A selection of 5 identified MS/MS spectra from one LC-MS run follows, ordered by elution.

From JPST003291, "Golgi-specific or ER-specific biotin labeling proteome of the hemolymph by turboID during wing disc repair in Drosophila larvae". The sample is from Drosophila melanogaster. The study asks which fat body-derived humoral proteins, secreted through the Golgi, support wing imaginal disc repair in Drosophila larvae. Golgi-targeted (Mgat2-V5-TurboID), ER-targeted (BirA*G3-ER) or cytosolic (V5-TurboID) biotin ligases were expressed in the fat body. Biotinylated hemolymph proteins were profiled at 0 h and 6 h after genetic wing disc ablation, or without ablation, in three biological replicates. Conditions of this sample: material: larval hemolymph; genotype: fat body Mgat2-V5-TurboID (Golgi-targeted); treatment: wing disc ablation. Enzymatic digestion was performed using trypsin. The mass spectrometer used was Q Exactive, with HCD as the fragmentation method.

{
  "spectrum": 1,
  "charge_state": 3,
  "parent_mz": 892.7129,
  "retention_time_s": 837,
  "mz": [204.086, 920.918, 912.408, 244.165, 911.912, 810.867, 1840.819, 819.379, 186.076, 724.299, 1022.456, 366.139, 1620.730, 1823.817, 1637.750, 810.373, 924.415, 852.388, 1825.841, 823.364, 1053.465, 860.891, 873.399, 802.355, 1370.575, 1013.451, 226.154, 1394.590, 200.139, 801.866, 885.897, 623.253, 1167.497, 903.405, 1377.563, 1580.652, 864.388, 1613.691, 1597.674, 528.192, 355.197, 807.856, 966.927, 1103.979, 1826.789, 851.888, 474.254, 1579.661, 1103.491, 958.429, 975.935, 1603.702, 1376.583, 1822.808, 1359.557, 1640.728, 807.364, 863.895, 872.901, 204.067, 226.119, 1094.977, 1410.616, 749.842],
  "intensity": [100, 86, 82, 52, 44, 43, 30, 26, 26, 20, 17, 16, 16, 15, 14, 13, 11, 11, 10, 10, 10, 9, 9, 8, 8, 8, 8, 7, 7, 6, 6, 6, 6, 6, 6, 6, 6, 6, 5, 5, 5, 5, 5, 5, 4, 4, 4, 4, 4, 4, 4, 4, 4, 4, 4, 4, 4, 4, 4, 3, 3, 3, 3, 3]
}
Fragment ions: y2 244.165, y4 474.254, y5 623.253, y6 724.299, y7 823.364, y8 924.415, y9 1053.465, y10 1167.497, y12 1410.616, b12 1394.590, y2-H2O 226.154, y3-H2O 355.197, b12-H2O 1376.583, b12-NH3 1377.563, a2 200.139, HexNAc-H2O 186.076, HexNAc 204.086, HexHexNAc 366.139, Hex2HexNAc 528.192, Y0^2+ 819.379, Y1^2+ 920.918, Y2^2+ 1022.456, Y3^2+ 1103.491, Y0 1637.750, Y1 1840.819
Plausible peptides:
1. QVDKNETVTC(mmts)TEPK plus an N-glycan near 1038 Da; its composition is open [90%]

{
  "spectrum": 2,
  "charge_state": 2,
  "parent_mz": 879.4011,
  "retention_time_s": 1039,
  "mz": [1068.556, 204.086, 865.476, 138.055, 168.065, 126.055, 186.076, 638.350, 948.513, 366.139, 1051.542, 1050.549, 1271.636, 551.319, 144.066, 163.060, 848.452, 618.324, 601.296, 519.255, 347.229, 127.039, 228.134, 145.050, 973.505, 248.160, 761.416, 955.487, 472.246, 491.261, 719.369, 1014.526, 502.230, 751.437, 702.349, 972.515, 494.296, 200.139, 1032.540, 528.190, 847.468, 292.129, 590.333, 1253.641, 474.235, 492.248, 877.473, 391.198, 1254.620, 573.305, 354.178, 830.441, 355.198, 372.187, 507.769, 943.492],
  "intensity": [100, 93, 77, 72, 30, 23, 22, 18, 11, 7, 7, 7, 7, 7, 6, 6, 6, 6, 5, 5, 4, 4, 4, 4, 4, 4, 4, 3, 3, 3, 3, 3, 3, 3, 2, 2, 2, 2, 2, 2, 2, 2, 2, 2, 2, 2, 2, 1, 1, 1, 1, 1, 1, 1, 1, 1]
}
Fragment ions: y2 248.160, y3 347.229, y4 494.296, y5 551.319, y6 638.350, y7 751.437, b2 228.134, b4 372.187, b5 519.255, b6 618.324, b7 719.369, b4-H2O 354.178, b5-NH3 502.230, b6-NH3 601.296, b7-NH3 702.349, a2 200.139, a5 491.261, a6 590.333, HexNAc fragment 138.055, HexNAc fragment 144.066, HexNAc-2H2O 168.065, HexNAc-H2O 186.076, HexNAc 204.086, HexHexNAc 366.139, Hex2HexNAc 528.190, Y0 865.476, Y1 1068.556, Y2 1271.636, internal-SGF 292.129, internal-SGFV 391.198
Plausible peptides:
1. N(HexNAc2Hex3)ISGFVTK [90%]
Elemental formula: C73H120N12O37
Precursor mass error: -0.1 ppm
Matched intensity: 83%
Cleavages seen: 7 of 7
Stretches of unproven order: none

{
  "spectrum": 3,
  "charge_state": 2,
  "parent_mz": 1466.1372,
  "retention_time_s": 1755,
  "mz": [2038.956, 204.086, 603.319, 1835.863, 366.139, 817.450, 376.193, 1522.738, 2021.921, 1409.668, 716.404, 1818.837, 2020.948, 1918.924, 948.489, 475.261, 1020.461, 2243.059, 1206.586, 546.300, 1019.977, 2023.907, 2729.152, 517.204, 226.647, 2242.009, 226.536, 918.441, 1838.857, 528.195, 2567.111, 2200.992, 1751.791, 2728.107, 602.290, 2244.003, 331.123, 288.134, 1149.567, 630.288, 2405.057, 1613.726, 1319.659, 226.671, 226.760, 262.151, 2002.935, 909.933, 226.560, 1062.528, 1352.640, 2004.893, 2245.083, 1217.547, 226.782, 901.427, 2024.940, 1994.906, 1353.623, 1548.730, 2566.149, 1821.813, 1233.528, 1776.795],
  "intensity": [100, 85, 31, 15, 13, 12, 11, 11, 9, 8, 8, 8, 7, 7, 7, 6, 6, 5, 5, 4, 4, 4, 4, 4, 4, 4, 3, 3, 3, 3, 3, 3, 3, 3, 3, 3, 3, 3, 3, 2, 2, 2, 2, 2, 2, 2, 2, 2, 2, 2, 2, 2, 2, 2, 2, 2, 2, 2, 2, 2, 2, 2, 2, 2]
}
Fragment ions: y2 262.151, y3 376.193, y4 475.261, y5 546.300, y6 603.319, y7 716.404, y8 817.450, y9 948.489, y10 1062.528, y11 1149.567, y12 1206.586, y13 1319.659, y15 1548.730, b2 288.134, b4 517.204, b5 630.288, a5 602.290, HexNAc 204.086, HexHexNAc 366.139, Hex2HexNAc 528.195, Y0^2+ 918.441, Y1^2+ 1019.977, Y0 1835.863, Y1 2038.956, Y2 2242.009, Y4 2566.149, internal-TND 331.123
Plausible peptides:
1. WTNDLGSN(HexNAc3Hex3)MTIGAVNSR [90%]
Elemental formula: C118H191N27O57S
Precursor mass error: +0.0 ppm
Matched intensity: 72%
Cleavages seen: 13 of 16
Stretches of unproven order: W1-T2, N3-D4, S16-R17

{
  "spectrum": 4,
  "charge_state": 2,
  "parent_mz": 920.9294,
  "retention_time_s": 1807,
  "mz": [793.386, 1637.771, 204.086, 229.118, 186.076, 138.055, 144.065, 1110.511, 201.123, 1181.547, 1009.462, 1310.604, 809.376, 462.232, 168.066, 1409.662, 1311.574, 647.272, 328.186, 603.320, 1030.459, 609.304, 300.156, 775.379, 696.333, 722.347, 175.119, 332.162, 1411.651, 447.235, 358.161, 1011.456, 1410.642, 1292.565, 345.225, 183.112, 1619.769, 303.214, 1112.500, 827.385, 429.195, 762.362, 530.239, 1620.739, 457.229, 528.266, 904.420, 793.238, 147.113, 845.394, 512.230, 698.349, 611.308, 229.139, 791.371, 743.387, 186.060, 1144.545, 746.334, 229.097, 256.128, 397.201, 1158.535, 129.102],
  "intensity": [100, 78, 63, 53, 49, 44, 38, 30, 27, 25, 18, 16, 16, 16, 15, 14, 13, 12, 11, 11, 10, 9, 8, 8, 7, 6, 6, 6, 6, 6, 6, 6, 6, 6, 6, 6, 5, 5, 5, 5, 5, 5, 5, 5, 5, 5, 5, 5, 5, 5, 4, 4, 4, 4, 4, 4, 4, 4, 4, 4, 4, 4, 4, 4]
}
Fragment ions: y1 147.113, y3 462.232, y4 609.304, y5 696.333, y6 793.386, y8 1009.462, y9 1110.511, y10 1181.547, y12 1409.662, b2 229.118, b3 328.186, b4 457.229, b5 528.266, b8 845.394, y1-H2O 129.102, y6-H2O 775.379, y7-H2O 904.420, b6-H2O 611.308, b8-H2O 827.385, b10-H2O 1011.456, b11-H2O 1158.535, a2 201.123, HexNAc fragment 138.055, HexNAc fragment 144.065, HexNAc-2H2O 168.066, HexNAc-H2O 186.076, HexNAc 204.086, Y0 1637.771, internal-VEA 300.156, internal-PSF 332.162, internal-EVE 358.161, internal-EVEA 429.195
Plausible peptides:
1. VEVEATSEPSFWEK plus O-linked sugar of composition HexNAc1 (+203.079 Da), site not determined [90%]

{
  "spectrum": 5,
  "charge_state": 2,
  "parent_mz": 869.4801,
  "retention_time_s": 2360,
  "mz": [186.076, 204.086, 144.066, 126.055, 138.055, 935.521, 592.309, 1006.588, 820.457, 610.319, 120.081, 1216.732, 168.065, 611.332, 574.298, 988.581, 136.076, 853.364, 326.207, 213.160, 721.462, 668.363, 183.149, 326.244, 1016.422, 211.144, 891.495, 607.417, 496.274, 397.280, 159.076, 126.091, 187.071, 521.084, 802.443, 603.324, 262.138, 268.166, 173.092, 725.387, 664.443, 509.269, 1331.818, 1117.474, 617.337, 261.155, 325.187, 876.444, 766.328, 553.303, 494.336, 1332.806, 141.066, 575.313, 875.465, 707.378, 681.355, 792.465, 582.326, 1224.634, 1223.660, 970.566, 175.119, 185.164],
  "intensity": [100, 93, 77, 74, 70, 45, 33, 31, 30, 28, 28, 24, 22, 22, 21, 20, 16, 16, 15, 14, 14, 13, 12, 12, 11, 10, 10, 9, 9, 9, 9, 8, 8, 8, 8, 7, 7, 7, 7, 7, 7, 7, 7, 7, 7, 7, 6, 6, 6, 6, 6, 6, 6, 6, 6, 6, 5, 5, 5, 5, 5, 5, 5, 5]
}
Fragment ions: y3 326.207, y6 611.332, y7 668.363, y8 725.387, y10 935.521, b2 213.160, b3 326.244, b4 397.280, b5 494.336, b6 607.417, b7 664.443, b8 721.462, b11 1006.588, b13 1216.732, y2-H2O 211.144, y5-H2O 496.274, y8-H2O 707.378, y9-H2O 820.457, b11-H2O 988.581, a2 185.164, HexNAc fragment 138.055, HexNAc fragment 144.066, HexNAc-2H2O 168.065, HexNAc-H2O 186.076, HexNAc 204.086, Y0 1331.818, internal-PIG 268.166, internal-PIGG 325.187, internal-PIGGPS 509.269
Plausible peptides:
1. VLLAPIGGPSTPIP plus O-linked sugar of composition HexNAc2 (+406.159 Da), site not determined [90%]